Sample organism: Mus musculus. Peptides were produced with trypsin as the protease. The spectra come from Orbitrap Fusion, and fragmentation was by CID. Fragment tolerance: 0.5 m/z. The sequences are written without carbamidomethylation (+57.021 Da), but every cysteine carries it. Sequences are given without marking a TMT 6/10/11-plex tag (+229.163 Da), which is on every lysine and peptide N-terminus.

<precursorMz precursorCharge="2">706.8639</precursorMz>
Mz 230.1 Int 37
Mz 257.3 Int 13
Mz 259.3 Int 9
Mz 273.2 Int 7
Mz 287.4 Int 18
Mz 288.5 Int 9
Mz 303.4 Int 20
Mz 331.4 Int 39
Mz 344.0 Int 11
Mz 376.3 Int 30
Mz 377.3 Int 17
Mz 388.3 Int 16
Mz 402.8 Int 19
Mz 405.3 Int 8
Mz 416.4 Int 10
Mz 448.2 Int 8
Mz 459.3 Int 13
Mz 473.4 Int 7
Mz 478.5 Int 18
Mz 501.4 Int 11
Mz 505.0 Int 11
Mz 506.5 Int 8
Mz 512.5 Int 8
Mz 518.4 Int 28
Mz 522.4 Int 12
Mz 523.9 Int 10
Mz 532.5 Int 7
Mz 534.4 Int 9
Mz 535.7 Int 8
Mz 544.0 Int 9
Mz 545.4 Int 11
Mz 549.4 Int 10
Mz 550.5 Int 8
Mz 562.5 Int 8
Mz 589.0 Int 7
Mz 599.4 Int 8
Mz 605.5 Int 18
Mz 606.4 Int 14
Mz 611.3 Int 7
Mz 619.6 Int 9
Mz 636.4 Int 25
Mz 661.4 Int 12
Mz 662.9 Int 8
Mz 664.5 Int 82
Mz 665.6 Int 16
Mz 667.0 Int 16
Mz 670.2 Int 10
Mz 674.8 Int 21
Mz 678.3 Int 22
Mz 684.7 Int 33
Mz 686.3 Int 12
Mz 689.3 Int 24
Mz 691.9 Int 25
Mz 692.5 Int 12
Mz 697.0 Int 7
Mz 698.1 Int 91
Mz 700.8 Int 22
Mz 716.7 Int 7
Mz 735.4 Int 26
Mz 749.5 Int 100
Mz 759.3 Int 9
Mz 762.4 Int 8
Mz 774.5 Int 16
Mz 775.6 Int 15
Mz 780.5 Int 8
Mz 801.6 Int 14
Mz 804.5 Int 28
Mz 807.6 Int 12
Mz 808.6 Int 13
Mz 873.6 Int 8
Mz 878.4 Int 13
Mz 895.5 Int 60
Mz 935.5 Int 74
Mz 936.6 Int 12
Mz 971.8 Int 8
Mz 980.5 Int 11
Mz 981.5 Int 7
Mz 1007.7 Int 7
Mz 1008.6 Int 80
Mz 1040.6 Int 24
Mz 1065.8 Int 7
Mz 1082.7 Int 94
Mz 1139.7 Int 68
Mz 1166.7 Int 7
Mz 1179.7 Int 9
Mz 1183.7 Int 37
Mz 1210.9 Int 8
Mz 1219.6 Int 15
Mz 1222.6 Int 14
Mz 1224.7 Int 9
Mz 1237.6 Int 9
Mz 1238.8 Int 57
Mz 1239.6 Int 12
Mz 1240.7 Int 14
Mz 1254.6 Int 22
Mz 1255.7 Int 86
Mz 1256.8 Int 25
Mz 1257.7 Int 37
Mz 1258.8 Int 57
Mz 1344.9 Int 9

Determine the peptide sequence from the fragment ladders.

For the precursor at m/z 706.8639 in charge state 2+, the neutral mass is 1411.713 Da.

y ladder, starting at 19.018 for water plus a proton, read from the C-terminus:
y(n) 405.3: +386.3 = an unread stretch
y(n) 518.4: +113.1 = L/I
y(n) 678.3: +159.9 = C(+57.02)
y(n) 749.5: +71.2 = A
y(n) 878.4: +128.9 = E
y(n) 935.5: +57.1 = G
y(n) 1082.7: +147.2 = F
From: last y ion; to: whole peptide (MH+); difference: 330.0 = T with the terminal +229.16

For the b series, read from the N-terminus and start from a proton (1.007):
b1 331.4: +330.4 = T with the terminal +229.16
b2 478.5: +147.1 = F
b(n) 664.5: +186.0 = possibly W, or A + D, or E + G, or S + V
b(n) 735.4: +70.9 = A
b(n) 895.5: +160.1 = C(+57.02)
b(n) 1008.6: +113.1 = L/I
b(n) 1139.7: +131.1 = M
b(n) 1238.8: +99.1 = V
Subtract the last b ion from the whole peptide (MH+, less water): 155.9 = R

The match is TFGEACLMVR (calculated mass 1411.715 Da). The steps do not tell L from I, so the letters chosen there are not shown by the ladders.

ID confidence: secure
Peak labels:
y2-NH3: 257.3
a1: 303.4
b1: 331.4
y3-NH3: 388.3
y3: 405.3
b2: 478.5
y4-NH3: 501.4
y4: 518.4
b4: 664.5
b4 isotope: 665.6
y5: 678.3
precursor-H2O^2+: 698.1
b5: 735.4
y6: 749.5
y7: 878.4
b6: 895.5
y8: 935.5
y8 isotope: 936.6
b7: 1008.6
y9: 1082.7
b8: 1139.7
b9: 1238.8